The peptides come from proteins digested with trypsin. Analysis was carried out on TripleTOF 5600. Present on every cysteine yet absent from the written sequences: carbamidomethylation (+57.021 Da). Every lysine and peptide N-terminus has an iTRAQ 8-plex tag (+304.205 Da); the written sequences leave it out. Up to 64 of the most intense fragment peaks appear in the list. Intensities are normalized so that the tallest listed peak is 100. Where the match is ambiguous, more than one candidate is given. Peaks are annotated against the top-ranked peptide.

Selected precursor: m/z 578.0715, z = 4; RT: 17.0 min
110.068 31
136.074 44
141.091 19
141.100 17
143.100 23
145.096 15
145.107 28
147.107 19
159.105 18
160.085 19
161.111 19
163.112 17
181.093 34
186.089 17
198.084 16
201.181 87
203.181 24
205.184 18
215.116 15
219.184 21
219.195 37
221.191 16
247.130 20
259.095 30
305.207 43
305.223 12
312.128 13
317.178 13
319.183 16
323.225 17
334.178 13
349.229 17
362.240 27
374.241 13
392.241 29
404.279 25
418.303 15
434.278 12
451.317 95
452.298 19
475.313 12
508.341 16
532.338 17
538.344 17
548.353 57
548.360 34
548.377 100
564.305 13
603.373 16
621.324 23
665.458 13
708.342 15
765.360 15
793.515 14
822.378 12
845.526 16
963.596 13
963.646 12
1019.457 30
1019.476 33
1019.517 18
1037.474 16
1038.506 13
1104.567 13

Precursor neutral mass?
Multiplying (m/z − 1.00728) by 4 gives a neutral mass of 2308.257 Da.

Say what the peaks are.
{"451.317": "y1", "548.377": "y2", "845.526": "y5", "392.241": "b1", "621.324": "b4", "708.342": "b5", "765.360": "b6", "822.378": "b7", "1037.474": "b9", "1019.476": "b9-H2O"}

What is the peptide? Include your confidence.
1. SGN[+0.9840]GSGGQSLAGSVPTVPK (confidence 0.95)

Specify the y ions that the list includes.
y1, y2 and y5.

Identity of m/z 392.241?
m/z 392.241 is identified as b1, representing the first residue (S), charge 1+.

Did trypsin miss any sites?
The peptide contains none.